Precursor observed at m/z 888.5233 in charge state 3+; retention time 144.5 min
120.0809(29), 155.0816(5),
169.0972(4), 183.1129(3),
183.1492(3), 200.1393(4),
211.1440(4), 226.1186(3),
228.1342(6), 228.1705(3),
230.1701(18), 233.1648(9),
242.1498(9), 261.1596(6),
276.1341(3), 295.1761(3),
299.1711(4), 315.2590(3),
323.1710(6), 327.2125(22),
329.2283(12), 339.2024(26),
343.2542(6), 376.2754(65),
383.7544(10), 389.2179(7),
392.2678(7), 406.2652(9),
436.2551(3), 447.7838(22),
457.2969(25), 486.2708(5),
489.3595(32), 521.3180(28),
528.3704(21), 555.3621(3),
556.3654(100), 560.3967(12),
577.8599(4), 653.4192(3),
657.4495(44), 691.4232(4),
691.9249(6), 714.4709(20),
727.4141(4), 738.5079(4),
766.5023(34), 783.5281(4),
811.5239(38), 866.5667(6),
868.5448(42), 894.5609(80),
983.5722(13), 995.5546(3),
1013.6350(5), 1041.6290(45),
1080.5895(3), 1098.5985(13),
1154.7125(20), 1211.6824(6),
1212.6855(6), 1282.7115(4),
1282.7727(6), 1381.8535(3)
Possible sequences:
- (tmt)-LNVPLQFIQVALDDGPGPAIK(tmt) 99%
Molecular formula: C118[13C]8H205N27[15N]2O33 | Theoretical neutral mass: 2662.5464 Da | Error: +0.6 ppm | Matched intensity: 87% | Bonds covered: 20 of 20 | From protein: Probable ubiquitin carboxyl-terminal hydrolase FAF (faf, P55824) | Stretches of unproven order: none
Peaks accounted for: 120.08 [F immonium]; 155.08 [internal GP]; 169.10 [internal PA]; 183.15 [internal PL-28]; 200.14 [internal QV-28]; 211.14 [internal PL]; 226.12 [internal GPA]; 228.13 [internal QV]; 230.17 [intact tag]; 233.16 [internal FI-28]; 242.15 [internal LQ]; 261.16 [internal FI]; 276.13 [internal QF]; 299.17 [internal QVA]; 315.26 [a1]; 323.17 [internal PGPA]; 329.23 [y4^2]; 339.20 [internal PLQ]; 343.25 [b1]; 376.28 [y1]; 389.22 [internal LQF]; 406.27 [y6^2]; 436.26 [internal PGPAI]; 457.30 [b2]; 486.27 [internal PLQF]; 489.36 [y2]; 528.37 [a3]; 556.37 [b3]; 560.40 [y3]; 653.42 [b4]; 657.45 [y4]; 714.47 [y5]; 727.41 [internal PLQFIQ]; 738.51 [a5]; 766.50 [b5]; 811.52 [y6]; 866.57 [a6]; 868.54 [y7]; 894.56 [b6]; 983.57 [y8]; 1013.64 [a7]; 1041.63 [b7]; 1080.59 [y9-18]; 1098.60 [y9]; 1154.71 [b8]; 1211.68 [y10]; 1212.69 [y10 isotope]; 1282.71 [y11]; 1282.77 [b9]

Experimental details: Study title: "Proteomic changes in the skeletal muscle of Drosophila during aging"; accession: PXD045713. Sample organism: Drosophila melanogaster. The peptides result from digestion with trypsin. Recorded with HCD fragmentation (instrument: Orbitrap Fusion).